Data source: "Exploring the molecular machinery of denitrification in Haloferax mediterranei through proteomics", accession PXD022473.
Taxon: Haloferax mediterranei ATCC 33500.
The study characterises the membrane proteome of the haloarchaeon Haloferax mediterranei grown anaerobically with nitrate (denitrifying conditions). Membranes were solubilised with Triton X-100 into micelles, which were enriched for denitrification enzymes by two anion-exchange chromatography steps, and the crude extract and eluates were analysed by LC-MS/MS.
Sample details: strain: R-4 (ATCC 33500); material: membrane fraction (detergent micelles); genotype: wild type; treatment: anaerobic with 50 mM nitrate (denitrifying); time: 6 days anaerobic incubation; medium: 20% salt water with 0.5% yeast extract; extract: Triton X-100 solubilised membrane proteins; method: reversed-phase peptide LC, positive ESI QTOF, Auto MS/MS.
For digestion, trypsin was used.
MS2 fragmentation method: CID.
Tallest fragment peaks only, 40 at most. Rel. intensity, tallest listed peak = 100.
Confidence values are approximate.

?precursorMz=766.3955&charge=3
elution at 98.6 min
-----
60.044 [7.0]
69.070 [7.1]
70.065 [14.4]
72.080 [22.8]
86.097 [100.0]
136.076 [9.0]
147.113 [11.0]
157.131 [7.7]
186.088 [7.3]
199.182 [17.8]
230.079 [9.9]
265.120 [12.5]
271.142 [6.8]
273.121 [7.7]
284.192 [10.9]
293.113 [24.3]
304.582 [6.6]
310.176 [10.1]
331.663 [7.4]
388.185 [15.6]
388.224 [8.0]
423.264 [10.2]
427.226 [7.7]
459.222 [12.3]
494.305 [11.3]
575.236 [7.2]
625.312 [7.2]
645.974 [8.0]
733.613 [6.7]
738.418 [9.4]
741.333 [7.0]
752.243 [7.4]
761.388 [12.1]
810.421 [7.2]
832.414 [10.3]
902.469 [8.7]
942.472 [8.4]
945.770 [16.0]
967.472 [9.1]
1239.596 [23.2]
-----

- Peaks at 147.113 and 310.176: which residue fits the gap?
  Here the gap is 163.063, a match for tyrosine (Y) with its residue mass of 163.063.

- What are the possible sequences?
  EYIAGQVALIGTNDNPFALYK 99%

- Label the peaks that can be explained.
  70.065 = imm P; 72.080 = imm V; 86.097 = imm L/I; 136.076 = imm Y; 147.113 = y_1; 186.088 = int GQ; 230.079 = int ND; 265.120 = a_2; 273.121 = int GTN; 293.113 = b_2; 310.176 = y_2; 388.185 = b_3-H2O; 423.264 = y_3; 459.222 = b_4-H2O; 494.305 = y_4; 738.418 = y_6; 761.388 = b_7; 832.414 = b_8; 902.469 = y_17-NH3 2+; 967.472 = y_8; 1239.596 = y_11

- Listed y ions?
  y1, y2, y3, y4, y6, y8 and y11.

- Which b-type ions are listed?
  b2, b7 and b8.